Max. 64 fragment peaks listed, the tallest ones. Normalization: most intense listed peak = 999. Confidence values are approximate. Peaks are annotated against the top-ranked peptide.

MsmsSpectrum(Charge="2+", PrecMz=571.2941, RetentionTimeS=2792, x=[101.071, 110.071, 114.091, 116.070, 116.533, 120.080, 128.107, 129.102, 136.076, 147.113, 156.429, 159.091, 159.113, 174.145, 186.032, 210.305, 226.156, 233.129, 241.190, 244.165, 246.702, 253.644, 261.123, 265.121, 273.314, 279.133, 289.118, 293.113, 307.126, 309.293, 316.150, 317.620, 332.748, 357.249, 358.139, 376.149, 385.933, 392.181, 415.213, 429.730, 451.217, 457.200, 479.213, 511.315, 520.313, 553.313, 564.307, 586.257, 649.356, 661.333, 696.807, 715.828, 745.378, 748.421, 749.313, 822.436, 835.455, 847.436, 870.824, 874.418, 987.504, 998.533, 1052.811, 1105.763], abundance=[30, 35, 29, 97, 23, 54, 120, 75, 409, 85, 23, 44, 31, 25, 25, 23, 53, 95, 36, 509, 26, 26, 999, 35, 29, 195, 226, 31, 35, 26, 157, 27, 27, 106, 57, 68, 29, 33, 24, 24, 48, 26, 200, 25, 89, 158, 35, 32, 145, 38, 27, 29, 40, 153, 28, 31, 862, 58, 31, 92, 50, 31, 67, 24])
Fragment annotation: 116.070 -> a_1, 129.102 -> y_1-H2O, 136.076 -> Y immonium, 147.113 -> y_1, 226.156 -> y_2-H2O, 244.165 -> y_2, 279.133 -> a_2, 289.118 -> b_2-H2O, 293.113 -> int EY, 307.126 -> b_2, 316.150 -> int SVE, 357.249 -> y_3, 376.149 -> b_3-H2O, 392.181 -> int VEY, 479.213 -> int YSVE, 520.313 -> y_4, 649.356 -> y_5, 748.421 -> y_6, 835.455 -> y_7
Sequence: [Acetyl]-TYSVEYLPK [0.99]
PTMs: acetylation on the N-terminus
Formula: C54H80N10O17
Explained intensity: 56%
Protein: Filamin-B (FLNB, O75369)
Observed mass: 1140.574 Da

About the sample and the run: The sample material stems from Homo sapiens. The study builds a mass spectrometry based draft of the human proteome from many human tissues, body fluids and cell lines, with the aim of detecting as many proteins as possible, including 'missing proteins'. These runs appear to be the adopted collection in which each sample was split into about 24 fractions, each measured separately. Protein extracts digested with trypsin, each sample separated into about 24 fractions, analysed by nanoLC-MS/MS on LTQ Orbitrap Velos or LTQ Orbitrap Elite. Digestion protease: trypsin. The experiment used HCD for fragmentation.